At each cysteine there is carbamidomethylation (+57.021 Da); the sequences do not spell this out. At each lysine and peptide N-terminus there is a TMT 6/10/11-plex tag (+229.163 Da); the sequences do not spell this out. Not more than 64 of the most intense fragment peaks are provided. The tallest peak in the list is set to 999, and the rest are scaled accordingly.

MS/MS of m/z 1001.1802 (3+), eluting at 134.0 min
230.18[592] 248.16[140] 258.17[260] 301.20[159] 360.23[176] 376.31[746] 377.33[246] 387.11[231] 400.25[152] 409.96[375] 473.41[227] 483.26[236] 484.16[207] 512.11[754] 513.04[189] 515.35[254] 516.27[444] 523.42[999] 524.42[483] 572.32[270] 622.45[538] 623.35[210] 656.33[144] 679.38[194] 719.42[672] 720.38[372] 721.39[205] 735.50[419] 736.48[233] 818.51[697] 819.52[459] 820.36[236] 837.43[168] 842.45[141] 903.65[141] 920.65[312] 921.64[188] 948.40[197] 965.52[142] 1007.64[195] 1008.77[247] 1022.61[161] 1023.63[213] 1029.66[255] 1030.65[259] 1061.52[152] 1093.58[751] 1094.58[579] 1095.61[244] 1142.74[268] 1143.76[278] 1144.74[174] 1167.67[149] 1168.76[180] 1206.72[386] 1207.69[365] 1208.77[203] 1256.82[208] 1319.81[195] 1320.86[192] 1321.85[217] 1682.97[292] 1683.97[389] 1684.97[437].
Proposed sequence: VADGM(ox)VFGALLPCEECSGQLVFK
How sure: 0.99
PTMs: oxidation on M5
Share of listed intensity explained: 58%
Bond coverage: 17 of 22
Species: Homo sapiens
Residues whose order the peaks leave open: V1-A2, P12-E15, G18-Q19
Fragment assignments:
m/z 258.17: b(3)++
m/z 301.20: a(1)
m/z 360.23: b(5)++
m/z 376.31: y(1)
m/z 377.33: y(1) 13C
m/z 400.25: b(2)
m/z 409.96: b(6)++
m/z 483.26: b(7)++
m/z 515.35: b(3)
m/z 523.42: y(2)
m/z 572.32: b(4)
m/z 622.45: y(3)
m/z 623.35: y(3) 13C
m/z 719.42: b(5)
m/z 720.38: b(5) 13C
m/z 735.50: y(4)
m/z 736.48: y(4) 13C
m/z 818.51: b(6)
m/z 819.52: b(6) 13C
m/z 903.65: y(6)-NH3
m/z 920.65: y(6)
m/z 921.64: y(6) 13C
m/z 965.52: b(7)
m/z 1007.64: y(7)
m/z 1022.61: b(8)
m/z 1093.58: b(9)
m/z 1094.58: b(9) 13C
m/z 1167.67: y(8)
m/z 1206.72: b(10)
m/z 1207.69: b(10) 13C
m/z 1319.81: b(11)
m/z 1320.86: b(11) 13C
m/z 1682.97: y(12)

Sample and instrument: This sample is of Homo sapiens origin. The peptides result from digestion with trypsin. Fragmentation was carried out by HCD, with Orbitrap Fusion as the instrument. Fragments were measured at unit resolution, so match them within 0.5 m/z.